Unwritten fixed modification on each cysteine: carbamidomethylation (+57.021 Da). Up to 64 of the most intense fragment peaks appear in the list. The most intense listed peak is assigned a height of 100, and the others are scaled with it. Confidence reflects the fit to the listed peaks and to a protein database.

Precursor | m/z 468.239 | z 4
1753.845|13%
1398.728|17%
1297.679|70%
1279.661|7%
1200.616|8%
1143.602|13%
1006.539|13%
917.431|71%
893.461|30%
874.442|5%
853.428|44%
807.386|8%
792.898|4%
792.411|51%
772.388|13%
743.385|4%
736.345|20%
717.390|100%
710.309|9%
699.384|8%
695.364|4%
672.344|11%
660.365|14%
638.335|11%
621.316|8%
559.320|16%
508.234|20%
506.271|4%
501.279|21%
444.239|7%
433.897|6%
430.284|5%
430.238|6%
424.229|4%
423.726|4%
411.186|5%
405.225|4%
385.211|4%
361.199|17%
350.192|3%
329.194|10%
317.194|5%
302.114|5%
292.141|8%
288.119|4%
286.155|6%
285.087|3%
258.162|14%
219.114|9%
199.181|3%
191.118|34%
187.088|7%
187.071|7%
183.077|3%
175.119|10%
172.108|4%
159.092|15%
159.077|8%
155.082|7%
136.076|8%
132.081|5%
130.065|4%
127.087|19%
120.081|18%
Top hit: VWDATPGHITPGHATPGR, probability 99%
Mods: none | Chemical formula: C83H124N26O24 | Share of listed intensity explained: 39% | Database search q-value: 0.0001
Assigned peaks: {"1297.679": "y13", "792.411": "y8", "893.461": "y9", "501.279": "y5", "1398.728": "y14", "159.092": "Imm-W", "258.162": "a2", "1753.845": "y17-NH3", "1006.539": "y10", "1143.602": "y11", "638.335": "y6", "175.119": "y1", "329.194": "y3", "292.141": "int(PGH)", "621.316": "y6-NH3", "1200.616": "y12", "1279.661": "y13-H2O", "430.238": "y4", "286.155": "b2", "405.225": "int(PGHI)", "695.364": "y7", "506.271": "int(PGHIT)", "288.119": "int(DAT)", "792.898": "y16^2"}

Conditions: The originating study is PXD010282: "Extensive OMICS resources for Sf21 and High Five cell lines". The study's record names Spodoptera frugiperda and Trichoplusia ni. Sample details: strain: High Five; material: cells; extract: tryptic peptides, high pH reversed-phase prefractionated; method: MaxQuant Andromeda peak list, HCD FTMS. Proteolytic enzyme: trypsin. Fragment peaks have been charge-reduced to 1+ wherever their charge could be determined.